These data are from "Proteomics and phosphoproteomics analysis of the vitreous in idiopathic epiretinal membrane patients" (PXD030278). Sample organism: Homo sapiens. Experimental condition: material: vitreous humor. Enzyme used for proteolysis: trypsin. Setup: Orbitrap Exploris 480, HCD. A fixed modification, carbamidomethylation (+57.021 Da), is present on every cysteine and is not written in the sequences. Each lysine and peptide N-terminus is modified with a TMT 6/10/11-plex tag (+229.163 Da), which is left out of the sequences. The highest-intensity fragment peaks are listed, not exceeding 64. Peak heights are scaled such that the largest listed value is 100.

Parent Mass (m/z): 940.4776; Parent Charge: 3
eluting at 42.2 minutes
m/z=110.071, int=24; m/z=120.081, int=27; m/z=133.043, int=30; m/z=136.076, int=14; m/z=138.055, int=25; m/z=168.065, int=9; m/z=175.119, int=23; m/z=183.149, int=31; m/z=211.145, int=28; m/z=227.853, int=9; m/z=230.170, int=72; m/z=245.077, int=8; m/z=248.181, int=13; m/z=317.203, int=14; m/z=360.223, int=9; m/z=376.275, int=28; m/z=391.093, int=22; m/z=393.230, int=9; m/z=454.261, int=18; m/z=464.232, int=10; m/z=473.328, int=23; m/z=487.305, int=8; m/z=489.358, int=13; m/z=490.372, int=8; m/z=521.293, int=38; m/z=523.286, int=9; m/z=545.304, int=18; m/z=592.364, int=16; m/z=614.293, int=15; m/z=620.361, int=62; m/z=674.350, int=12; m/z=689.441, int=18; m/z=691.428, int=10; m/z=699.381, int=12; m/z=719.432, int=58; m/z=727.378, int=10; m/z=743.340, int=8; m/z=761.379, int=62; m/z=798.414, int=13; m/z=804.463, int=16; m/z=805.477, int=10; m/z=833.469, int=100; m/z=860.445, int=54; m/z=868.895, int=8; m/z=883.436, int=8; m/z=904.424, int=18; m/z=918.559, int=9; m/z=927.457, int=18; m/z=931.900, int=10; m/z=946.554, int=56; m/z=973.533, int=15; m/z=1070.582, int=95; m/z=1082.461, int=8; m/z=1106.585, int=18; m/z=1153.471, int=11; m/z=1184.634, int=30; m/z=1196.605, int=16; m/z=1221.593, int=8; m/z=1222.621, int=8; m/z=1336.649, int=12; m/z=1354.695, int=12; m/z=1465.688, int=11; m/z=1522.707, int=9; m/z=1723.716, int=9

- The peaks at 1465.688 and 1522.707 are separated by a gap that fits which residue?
  The gap equals 57.019 and corresponds to glycine (G), which has a residue mass of 57.021.

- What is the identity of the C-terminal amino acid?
  R, arginine.

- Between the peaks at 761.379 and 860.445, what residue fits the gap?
  The spacing comes out at 99.066. That corresponds to valine (V), residue mass 99.068.

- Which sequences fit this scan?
  YQVVNICDDEGLNPIVSEEQIR - 99%

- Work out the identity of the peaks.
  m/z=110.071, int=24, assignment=unknown; m/z=120.081, int=27, assignment=unknown; m/z=133.043, int=30, assignment=immonium C(cam); m/z=136.076, int=14, assignment=immonium Y; m/z=138.055, int=25, assignment=unknown; m/z=168.065, int=9, assignment=unknown; m/z=175.119, int=23, assignment=y1; m/z=183.149, int=31, assignment=PI-CO internal; m/z=211.145, int=28, assignment=PI internal; m/z=227.853, int=9, assignment=unknown; m/z=230.170, int=72, assignment=tag ion; m/z=245.077, int=8, assignment=DE internal; m/z=248.181, int=13, assignment=unknown; m/z=317.203, int=14, assignment=unknown; m/z=360.223, int=9, assignment=unknown; m/z=376.275, int=28, assignment=unknown; m/z=391.093, int=22, assignment=CDD internal; m/z=393.230, int=9, assignment=b1; m/z=454.261, int=18, assignment=unknown; m/z=464.232, int=10, assignment=unknown; m/z=473.328, int=23, assignment=unknown; m/z=487.305, int=8, assignment=unknown; m/z=489.358, int=13, assignment=unknown; m/z=490.372, int=8, assignment=unknown; m/z=521.293, int=38, assignment=b2; m/z=523.286, int=9, assignment=unknown; m/z=545.304, int=18, assignment=y4; m/z=592.364, int=16, assignment=a3; m/z=614.293, int=15, assignment=unknown; m/z=620.361, int=62, assignment=b3; m/z=674.350, int=12, assignment=y5; m/z=689.441, int=18, assignment=unknown; m/z=691.428, int=10, assignment=unknown; m/z=699.381, int=12, assignment=unknown; m/z=719.432, int=58, assignment=b4; m/z=727.378, int=10, assignment=unknown; m/z=743.340, int=8, assignment=unknown; m/z=761.379, int=62, assignment=y6; m/z=798.414, int=13, assignment=unknown; m/z=804.463, int=16, assignment=unknown; m/z=805.477, int=10, assignment=a5; m/z=833.469, int=100, assignment=b5; m/z=860.445, int=54, assignment=y7; m/z=868.895, int=8, assignment=unknown; m/z=883.436, int=8, assignment=unknown; m/z=904.424, int=18, assignment=unknown; m/z=918.559, int=9, assignment=a6; m/z=927.457, int=18, assignment=unknown; m/z=931.900, int=10, assignment=unknown; m/z=946.554, int=56, assignment=b6; m/z=973.533, int=15, assignment=y8; m/z=1070.582, int=95, assignment=y9; m/z=1082.461, int=8, assignment=unknown; m/z=1106.585, int=18, assignment=b7; m/z=1153.471, int=11, assignment=unknown; m/z=1184.634, int=30, assignment=y10; m/z=1196.605, int=16, assignment=unknown; m/z=1221.593, int=8, assignment=unknown; m/z=1222.621, int=8, assignment=unknown; m/z=1336.649, int=12, assignment=b9; m/z=1354.695, int=12, assignment=unknown; m/z=1465.688, int=11, assignment=b10; m/z=1522.707, int=9, assignment=b11; m/z=1723.716, int=9, assignment=unknown

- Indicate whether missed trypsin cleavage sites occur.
  None were missed.